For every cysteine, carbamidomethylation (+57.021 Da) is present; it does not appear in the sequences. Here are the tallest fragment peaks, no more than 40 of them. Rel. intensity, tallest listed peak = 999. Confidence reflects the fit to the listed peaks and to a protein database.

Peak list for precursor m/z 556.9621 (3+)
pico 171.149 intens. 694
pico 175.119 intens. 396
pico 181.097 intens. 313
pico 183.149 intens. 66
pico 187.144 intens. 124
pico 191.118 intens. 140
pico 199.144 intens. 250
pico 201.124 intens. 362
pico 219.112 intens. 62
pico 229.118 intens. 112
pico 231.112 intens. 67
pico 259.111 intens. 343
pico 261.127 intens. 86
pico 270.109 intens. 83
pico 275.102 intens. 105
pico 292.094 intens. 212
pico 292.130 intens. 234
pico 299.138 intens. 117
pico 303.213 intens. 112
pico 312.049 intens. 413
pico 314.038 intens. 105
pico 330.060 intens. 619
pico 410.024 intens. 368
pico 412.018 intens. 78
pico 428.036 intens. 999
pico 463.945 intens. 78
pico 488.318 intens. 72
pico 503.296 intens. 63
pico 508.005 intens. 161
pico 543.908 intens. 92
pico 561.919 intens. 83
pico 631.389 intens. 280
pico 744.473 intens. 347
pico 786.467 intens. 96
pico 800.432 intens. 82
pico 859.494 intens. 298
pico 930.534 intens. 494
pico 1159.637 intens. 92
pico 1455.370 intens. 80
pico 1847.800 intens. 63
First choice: YQAFTQADLTNLRK
Conf.: almost certain
Modified residues: none
Elemental formula: C74H117N21O23
Calculated mass: 1667.8631 Da
Precursor mass error: +0.8 ppm
Intensity explained: 22%
Bond coverage: 7 of 13
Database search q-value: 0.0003
Annotated peaks: b2-NH3+ 275.10, b2+ 292.13, y2+ 303.21, y5+ 631.39, y6+ 744.47, y7+ 859.49, y8+ 930.53, y10+ 1159.64

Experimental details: Digestion enzyme: trypsin.